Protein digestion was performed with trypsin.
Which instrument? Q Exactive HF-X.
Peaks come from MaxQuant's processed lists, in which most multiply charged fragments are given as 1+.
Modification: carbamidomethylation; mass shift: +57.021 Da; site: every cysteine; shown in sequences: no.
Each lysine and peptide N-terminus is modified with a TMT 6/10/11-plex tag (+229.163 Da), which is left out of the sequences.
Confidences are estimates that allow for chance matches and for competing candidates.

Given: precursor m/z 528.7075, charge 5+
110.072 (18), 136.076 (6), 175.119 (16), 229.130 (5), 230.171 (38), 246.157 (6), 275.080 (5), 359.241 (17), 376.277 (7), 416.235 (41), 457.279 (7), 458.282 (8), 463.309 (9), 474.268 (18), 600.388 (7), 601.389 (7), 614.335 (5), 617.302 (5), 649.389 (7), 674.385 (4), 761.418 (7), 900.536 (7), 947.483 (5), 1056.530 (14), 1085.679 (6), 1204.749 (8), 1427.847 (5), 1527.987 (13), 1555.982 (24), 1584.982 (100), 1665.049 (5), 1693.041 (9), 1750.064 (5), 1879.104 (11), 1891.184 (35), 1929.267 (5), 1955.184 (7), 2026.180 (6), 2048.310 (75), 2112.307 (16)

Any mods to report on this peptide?
No.

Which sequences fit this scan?
#1 ADPTIKNKHGESSLDIAR - very high

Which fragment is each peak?
110.072 H immonium; 175.119 y1; 229.130 y2-NH3; 230.171 tag ion; 246.157 y2; 359.241 y3; 416.235 b2; 474.268 y4; 614.335 b4; 674.385 y6; 761.418 y7; 947.483 y9; 1527.987 a8; 1555.982 b8; 1665.049 a9; 1693.041 b9; 1750.064 b10; 1879.104 b11; 2026.180 y14

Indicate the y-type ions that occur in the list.
y1, y2, y3, y4, y6, y7, y9 and y14.

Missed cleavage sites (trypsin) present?
The peptide has 2, after K6 and K8.

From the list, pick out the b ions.
b2, b4, b8, b9, b10 and b11.